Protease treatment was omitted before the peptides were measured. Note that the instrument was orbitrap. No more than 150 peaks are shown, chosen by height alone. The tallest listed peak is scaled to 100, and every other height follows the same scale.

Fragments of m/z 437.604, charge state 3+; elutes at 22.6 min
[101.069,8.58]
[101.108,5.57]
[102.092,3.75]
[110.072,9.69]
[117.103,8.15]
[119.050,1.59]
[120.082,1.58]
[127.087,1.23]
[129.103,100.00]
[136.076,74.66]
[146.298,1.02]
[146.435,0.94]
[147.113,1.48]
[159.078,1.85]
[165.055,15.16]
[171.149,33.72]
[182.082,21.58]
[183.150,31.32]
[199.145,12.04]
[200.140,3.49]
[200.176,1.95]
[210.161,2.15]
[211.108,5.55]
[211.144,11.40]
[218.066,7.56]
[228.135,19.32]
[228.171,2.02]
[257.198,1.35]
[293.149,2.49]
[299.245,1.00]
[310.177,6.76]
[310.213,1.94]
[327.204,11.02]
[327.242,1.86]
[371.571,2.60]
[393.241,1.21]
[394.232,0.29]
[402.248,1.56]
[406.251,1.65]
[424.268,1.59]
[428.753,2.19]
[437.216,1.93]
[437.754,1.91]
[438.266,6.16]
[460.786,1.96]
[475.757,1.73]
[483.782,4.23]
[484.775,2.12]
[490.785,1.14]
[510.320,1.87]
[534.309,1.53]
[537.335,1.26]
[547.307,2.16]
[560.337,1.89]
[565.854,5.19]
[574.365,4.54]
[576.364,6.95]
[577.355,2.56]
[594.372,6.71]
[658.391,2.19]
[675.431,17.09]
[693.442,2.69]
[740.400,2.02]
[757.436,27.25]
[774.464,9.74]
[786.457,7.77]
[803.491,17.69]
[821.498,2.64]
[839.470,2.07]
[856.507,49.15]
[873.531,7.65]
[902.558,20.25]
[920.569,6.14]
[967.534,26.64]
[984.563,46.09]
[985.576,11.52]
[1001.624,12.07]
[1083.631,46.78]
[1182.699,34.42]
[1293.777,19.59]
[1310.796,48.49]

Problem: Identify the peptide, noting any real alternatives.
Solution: KVVQVYRKKY (99%)

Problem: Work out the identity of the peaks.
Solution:
y1 +Y	182.082
y2 +K	310.177
y4 +RK	594.372
y5 +Y	757.436
y6 +V	856.507
y6^2	428.753
y7 +Q	984.563
y8 +V	1083.631
y9 +V	1182.699
b2 +KV	228.171
b3 +V	327.242
b7	873.531
b8 +K	1001.624
y2-NH3	293.149
y4-H2O	576.364
y6-NH3	839.470
y7-NH3	967.534
b2-H2O	210.161
b2-NH3	211.144
b3-NH3	310.213
b5-NH3	537.335
a1	101.108
a2	200.176
a3	299.245
precursor	1310.796
int(VV-CO)	171.149
int(VV)	199.145
int(VQ-CO)	200.140
int(VQ)	228.135
int(KK)	257.198
int(VVQ)	327.204
Y immonium	136.076

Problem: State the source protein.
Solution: Ribosomal protein uL24-like (RPL26L1, Q9UNX3), residues 69 to 78; it is shared, with other genes numbering 1.

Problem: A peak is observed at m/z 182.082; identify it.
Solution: The identity of the m/z 182.082 peak is y1: the last residue (Y), charge 1+.

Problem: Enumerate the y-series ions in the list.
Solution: y1, y2, y4, y5, y6, y7, y8 and y9.